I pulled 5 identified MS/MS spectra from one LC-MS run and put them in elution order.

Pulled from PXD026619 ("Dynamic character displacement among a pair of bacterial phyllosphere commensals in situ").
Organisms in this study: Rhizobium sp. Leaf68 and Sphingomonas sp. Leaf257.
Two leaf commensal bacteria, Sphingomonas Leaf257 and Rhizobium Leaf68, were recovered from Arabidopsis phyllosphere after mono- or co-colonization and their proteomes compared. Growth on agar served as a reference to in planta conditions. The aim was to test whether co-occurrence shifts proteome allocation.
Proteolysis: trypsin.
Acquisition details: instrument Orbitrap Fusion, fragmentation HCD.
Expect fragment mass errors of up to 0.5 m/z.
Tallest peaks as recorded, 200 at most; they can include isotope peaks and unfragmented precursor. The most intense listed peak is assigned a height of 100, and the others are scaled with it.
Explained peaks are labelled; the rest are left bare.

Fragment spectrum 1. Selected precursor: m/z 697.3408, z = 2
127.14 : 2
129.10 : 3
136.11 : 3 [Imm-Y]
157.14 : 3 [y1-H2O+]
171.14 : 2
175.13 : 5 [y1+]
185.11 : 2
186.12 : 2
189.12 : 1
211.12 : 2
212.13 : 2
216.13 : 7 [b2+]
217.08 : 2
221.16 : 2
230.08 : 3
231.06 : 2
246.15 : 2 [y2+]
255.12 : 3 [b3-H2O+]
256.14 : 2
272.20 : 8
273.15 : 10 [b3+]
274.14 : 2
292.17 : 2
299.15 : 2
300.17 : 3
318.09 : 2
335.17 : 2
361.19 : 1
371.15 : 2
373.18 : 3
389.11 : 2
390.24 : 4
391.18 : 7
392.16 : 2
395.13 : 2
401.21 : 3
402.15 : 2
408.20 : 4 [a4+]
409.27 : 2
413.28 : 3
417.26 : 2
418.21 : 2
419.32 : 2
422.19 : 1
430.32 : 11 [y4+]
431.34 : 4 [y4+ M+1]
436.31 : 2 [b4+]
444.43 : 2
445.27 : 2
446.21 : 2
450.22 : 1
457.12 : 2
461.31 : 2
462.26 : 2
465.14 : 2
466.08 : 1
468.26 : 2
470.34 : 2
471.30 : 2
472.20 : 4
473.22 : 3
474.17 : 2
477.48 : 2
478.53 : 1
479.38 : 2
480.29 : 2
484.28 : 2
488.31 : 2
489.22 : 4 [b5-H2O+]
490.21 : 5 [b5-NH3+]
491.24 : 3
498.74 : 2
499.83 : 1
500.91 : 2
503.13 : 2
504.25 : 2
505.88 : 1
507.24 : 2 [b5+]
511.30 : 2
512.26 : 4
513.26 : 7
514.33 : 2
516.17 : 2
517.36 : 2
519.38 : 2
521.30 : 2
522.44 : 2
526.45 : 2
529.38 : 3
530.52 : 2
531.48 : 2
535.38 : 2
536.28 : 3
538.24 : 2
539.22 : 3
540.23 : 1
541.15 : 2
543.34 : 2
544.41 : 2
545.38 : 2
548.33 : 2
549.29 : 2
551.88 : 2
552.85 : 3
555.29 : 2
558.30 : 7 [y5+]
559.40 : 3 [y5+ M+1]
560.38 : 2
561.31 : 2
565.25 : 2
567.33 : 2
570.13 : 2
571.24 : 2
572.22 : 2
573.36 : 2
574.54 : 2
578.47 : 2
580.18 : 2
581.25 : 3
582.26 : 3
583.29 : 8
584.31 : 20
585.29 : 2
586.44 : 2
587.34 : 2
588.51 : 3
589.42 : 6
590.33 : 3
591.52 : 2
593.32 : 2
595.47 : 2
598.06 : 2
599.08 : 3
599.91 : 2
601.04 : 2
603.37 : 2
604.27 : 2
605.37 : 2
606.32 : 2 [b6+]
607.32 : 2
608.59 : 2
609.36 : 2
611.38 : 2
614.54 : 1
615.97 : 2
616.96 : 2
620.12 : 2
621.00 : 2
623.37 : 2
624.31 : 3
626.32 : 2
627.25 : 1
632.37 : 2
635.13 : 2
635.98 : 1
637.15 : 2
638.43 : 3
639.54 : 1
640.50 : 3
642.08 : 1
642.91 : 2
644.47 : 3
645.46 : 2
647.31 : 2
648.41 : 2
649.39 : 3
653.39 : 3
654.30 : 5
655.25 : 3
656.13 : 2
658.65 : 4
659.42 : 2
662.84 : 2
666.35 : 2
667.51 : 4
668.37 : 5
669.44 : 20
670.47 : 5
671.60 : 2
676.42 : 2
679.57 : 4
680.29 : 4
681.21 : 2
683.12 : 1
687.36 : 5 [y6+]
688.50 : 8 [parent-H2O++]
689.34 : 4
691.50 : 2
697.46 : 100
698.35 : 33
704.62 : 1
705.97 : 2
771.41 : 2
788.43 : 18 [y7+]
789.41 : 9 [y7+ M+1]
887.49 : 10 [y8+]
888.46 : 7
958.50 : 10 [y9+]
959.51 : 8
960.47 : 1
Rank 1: TNGYAVTEQPSAR
ID confidence: 99%
Molecular formula: C58H92N18O22

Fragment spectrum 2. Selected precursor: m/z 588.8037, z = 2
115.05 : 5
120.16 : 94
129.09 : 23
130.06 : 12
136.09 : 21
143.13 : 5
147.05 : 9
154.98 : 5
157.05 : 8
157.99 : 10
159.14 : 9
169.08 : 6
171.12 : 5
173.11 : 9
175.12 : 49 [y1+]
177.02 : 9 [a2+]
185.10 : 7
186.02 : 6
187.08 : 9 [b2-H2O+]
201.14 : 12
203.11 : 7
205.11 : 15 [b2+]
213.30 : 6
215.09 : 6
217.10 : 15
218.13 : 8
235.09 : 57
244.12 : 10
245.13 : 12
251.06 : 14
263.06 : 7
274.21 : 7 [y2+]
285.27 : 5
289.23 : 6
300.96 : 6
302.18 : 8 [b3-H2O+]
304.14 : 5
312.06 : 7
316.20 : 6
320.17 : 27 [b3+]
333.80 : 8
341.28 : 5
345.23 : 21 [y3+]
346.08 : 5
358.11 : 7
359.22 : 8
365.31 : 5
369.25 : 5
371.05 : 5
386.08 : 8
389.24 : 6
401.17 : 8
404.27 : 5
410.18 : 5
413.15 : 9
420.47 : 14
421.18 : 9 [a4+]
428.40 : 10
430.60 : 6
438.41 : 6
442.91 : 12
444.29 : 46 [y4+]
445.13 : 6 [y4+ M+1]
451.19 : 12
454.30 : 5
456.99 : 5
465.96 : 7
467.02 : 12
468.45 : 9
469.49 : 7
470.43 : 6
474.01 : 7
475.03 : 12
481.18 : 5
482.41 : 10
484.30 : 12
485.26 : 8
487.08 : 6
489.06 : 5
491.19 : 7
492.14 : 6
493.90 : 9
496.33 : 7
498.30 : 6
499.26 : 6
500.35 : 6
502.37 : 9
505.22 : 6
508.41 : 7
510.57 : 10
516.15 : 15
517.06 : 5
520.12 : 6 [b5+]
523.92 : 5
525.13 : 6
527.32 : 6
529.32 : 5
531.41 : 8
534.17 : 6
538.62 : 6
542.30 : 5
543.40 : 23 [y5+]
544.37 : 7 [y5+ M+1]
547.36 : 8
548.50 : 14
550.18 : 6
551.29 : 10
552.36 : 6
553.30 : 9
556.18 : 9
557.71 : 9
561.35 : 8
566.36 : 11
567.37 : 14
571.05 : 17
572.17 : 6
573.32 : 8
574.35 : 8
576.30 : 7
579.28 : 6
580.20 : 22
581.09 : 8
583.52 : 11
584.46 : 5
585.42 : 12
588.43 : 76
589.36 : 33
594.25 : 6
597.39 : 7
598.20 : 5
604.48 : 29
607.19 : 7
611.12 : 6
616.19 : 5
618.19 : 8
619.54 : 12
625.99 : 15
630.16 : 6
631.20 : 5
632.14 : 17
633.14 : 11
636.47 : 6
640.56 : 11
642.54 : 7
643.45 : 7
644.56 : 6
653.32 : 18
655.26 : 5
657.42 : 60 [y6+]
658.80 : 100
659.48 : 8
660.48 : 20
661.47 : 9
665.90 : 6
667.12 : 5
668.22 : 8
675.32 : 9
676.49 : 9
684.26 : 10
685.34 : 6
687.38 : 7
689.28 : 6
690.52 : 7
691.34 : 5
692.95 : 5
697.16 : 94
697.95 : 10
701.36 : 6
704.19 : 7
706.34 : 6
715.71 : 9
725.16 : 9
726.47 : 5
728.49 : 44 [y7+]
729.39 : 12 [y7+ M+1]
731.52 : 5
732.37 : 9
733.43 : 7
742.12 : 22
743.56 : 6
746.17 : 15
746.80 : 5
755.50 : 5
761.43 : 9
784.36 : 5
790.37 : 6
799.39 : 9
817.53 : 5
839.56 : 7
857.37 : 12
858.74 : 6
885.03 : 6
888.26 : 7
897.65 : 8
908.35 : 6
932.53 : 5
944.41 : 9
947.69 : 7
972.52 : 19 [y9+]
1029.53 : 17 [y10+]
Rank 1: FGDEANVVAVR
ID confidence: 99%
Molecular formula: C51H81N15O17

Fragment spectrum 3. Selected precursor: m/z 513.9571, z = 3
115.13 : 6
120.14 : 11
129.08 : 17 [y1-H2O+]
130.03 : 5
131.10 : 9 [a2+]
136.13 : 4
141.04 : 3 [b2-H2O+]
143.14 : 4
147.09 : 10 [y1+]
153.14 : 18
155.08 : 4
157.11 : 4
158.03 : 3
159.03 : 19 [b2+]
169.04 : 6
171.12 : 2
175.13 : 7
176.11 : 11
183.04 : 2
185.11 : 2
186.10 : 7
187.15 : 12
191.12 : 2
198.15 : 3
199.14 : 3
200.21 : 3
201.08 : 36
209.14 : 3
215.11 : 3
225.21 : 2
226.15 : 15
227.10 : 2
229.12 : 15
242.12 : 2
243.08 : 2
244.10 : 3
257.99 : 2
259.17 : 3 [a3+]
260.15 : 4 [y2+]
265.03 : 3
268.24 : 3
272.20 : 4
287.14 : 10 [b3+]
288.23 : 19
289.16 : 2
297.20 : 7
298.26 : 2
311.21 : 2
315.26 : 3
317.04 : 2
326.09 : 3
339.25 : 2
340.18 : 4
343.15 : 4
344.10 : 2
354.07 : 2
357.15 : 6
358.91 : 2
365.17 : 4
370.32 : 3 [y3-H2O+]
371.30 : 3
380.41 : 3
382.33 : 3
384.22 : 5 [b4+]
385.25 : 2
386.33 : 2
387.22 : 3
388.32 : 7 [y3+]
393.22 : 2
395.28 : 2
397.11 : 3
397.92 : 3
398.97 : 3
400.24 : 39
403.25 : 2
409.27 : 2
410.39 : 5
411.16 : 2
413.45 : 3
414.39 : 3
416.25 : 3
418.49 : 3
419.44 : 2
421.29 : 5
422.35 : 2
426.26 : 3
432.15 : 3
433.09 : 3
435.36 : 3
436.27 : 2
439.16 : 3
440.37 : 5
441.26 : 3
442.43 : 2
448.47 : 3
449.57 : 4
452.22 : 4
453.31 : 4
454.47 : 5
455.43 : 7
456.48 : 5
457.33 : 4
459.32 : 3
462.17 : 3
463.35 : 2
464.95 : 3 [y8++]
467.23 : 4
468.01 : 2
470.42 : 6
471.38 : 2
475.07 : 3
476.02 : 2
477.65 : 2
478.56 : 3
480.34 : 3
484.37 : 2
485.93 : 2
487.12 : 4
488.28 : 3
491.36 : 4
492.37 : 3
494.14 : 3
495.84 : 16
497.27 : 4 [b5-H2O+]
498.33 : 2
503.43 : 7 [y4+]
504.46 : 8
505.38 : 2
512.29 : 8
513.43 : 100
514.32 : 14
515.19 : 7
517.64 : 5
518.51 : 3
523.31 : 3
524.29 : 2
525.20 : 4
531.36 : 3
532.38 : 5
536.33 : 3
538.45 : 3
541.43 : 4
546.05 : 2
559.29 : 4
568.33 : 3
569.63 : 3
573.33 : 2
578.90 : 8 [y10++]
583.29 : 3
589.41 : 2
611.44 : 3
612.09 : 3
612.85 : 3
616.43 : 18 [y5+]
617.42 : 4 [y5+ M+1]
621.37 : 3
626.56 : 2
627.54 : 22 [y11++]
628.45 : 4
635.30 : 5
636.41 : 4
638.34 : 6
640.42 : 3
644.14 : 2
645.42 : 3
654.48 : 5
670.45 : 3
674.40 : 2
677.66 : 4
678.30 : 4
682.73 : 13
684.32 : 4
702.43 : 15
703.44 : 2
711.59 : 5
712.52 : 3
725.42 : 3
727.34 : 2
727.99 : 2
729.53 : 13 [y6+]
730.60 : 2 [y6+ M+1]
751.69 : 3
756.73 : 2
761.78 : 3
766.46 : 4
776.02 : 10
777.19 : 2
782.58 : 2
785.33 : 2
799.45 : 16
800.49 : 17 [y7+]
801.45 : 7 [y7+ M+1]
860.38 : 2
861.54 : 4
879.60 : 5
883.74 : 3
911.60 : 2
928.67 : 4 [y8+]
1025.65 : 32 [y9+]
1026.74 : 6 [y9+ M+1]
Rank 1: TGQPMPQALLDKIK
ID confidence: 99%
Molecular formula: C68H118N18O20S

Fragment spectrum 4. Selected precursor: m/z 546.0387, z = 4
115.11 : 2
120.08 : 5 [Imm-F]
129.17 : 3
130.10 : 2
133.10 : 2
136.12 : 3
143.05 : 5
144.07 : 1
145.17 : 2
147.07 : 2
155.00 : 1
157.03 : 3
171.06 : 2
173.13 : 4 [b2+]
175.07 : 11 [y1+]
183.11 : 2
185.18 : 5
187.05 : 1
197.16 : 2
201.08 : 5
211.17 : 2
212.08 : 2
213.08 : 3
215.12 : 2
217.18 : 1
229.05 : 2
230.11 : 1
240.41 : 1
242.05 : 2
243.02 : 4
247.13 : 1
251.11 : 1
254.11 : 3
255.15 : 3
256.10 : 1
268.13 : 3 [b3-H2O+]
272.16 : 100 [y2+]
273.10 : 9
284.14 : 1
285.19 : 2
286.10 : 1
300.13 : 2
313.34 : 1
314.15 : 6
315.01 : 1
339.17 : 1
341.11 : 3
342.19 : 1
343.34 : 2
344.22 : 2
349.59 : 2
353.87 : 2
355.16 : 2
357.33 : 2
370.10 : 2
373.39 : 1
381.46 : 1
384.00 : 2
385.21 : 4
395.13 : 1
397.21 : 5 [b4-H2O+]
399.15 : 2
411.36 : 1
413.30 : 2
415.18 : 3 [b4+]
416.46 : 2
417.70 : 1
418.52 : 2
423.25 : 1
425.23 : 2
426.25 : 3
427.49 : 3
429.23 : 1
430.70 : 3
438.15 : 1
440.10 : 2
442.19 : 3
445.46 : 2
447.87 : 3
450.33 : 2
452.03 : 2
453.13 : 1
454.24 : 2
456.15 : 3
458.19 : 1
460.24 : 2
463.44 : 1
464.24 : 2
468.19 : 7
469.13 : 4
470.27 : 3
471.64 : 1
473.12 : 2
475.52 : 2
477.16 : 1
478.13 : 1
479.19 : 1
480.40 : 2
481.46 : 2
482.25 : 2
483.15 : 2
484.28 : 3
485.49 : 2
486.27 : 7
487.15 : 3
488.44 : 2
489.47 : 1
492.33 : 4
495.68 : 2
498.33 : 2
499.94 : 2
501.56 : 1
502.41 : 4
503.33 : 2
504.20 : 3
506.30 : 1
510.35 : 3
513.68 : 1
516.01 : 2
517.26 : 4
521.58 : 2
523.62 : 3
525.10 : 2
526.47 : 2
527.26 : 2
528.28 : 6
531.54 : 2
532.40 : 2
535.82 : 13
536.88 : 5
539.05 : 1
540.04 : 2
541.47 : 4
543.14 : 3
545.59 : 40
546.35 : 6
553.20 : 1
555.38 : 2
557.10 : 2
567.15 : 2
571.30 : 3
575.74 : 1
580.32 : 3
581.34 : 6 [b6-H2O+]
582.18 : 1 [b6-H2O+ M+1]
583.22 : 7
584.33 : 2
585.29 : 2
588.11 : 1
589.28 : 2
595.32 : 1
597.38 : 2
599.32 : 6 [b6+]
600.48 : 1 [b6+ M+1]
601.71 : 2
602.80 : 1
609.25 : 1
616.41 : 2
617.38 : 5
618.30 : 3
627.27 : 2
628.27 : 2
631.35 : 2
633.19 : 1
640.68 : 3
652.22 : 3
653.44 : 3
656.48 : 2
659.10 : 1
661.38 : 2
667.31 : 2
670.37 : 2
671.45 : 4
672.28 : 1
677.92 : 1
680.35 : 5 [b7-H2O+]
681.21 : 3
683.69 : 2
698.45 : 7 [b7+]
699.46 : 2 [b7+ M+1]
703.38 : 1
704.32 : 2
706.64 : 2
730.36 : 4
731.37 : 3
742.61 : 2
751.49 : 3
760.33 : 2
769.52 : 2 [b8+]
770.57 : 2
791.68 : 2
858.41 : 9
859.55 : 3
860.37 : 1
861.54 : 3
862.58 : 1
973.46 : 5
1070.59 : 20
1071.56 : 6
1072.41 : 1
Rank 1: ATLEAIVAAPDQFPRDVDPR
ID confidence: 98%
Molecular formula: C96H153N27O31

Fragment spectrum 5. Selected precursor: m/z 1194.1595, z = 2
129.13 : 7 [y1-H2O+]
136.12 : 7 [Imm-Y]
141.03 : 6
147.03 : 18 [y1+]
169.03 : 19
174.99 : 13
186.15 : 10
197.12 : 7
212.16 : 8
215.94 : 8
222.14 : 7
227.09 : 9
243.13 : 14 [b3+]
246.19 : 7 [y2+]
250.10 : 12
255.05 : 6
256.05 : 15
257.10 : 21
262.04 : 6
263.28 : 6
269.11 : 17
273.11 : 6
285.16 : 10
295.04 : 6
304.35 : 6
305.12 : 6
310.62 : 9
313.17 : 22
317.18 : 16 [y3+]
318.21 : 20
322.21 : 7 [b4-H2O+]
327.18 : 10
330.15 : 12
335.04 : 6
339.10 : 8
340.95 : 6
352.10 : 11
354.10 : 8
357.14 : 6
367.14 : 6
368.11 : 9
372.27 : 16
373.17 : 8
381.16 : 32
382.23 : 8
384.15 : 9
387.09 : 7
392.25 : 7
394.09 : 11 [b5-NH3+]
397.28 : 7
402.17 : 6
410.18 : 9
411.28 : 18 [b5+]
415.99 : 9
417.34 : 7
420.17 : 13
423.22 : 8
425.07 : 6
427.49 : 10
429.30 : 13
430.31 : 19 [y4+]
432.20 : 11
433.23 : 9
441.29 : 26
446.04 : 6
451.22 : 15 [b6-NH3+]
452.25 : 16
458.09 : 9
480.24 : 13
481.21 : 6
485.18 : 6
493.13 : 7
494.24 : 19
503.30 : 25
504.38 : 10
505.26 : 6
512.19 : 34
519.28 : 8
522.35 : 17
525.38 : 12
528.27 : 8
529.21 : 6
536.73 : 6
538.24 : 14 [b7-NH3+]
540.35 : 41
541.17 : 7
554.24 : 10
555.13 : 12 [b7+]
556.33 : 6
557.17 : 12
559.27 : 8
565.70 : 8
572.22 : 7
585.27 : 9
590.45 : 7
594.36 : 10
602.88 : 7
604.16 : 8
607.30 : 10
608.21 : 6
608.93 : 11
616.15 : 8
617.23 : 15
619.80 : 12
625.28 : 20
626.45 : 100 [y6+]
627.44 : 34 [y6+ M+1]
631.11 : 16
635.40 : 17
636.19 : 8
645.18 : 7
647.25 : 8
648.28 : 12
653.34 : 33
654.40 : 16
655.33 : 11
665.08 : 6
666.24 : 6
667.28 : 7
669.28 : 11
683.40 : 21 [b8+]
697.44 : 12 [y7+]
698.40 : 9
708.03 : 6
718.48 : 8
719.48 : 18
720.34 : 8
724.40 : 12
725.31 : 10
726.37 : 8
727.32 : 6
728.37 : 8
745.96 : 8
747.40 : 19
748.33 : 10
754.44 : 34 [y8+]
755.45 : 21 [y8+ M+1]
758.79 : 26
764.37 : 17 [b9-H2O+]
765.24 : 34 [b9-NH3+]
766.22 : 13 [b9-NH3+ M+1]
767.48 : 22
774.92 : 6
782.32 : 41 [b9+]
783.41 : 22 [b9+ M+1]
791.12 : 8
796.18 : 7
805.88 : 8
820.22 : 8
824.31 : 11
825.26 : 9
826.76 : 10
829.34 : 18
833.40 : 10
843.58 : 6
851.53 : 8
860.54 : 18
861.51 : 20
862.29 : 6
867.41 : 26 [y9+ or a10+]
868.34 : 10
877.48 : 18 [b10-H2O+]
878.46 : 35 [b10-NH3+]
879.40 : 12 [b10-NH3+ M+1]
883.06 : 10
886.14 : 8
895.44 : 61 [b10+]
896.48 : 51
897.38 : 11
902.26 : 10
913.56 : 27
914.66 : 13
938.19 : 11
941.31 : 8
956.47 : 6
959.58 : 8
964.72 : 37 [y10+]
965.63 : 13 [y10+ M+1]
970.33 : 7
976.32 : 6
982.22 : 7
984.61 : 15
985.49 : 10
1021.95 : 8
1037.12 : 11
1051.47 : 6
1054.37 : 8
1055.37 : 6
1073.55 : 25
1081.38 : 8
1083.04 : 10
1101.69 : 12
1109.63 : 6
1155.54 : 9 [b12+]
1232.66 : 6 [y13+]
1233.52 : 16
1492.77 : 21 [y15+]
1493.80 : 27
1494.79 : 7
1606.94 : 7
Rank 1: GNAPAGSQVLPYPGNPLGAPVIAVK
ID confidence: 99%
Molecular formula: C109H175N29O31